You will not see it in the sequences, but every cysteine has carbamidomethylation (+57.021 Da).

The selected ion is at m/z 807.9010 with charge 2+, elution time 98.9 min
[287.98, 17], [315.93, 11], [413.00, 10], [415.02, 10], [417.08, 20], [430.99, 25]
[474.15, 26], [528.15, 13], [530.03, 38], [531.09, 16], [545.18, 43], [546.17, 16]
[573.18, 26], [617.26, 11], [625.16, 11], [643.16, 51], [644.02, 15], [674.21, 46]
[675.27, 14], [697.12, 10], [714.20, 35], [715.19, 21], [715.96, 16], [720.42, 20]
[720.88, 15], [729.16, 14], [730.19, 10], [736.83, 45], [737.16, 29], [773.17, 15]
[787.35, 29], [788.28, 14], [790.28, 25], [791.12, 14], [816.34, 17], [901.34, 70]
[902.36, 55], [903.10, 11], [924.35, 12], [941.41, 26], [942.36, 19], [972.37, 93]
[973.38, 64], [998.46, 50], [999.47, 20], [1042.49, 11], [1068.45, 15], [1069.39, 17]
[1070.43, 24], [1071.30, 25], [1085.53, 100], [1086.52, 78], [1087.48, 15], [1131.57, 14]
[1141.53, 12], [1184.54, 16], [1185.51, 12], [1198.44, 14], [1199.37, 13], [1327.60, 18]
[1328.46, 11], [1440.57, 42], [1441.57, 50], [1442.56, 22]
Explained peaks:
m/z 287.98: y2 +LR
m/z 417.08: y3 +E
m/z 545.18: y4 +Q
m/z 674.21: y5 +E
m/z 787.35: y6 +L
m/z 901.34: y7 +N
m/z 972.37: y8 +A
m/z 1085.53: y9 +L
m/z 1184.54: y10 +V
m/z 430.99: b4
m/z 530.03: b5 +V
m/z 643.16: b6 +L
m/z 714.20: b7 +A
m/z 941.41: b9 +NL
m/z 1070.43: b10 +E
m/z 1198.44: b11 +Q
m/z 1327.60: b12 +E
m/z 1440.57: b13 +L
m/z 528.15: y4-NH3
m/z 1068.45: y9-NH3
m/z 413.00: b4-H2O
m/z 625.16: b6-H2O
m/z 924.35: b9-NH3
m/z 531.09: b5 13C
m/z 546.17: y4 13C
m/z 644.02: b6 13C
m/z 675.27: y5 13C
m/z 715.19: b7 13C
m/z 788.28: y6 13C
m/z 942.36: b9 13C
m/z 973.38: y8 13C
m/z 1086.52: y9 13C
m/z 1185.51: y10 13C
m/z 1199.37: b11 13C
m/z 1328.46: b12 13C
Likeliest peptide: DDEAVLANLEQELR
Estimated confidence: 0.99
Mods: none; Molecular formula: C67H111N19O27; Precursor error: -1.4 ppm; Matched intensity: 63%; Bonds covered: 10 of 13; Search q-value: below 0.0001; Stretches of unproven order: D1-A4

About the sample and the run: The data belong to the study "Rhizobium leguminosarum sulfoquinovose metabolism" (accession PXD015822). The specimen is from Rhizobium cf. leguminosarum. Recorded for this sample: material: whole cell lysate; treatment: sulfoquinovose. The digesting enzyme was trypsin. MS2 spectra: CID, acquired on LTQ Orbitrap Elite. Low-resolution MS/MS; allow 0.5 m/z on fragment masses.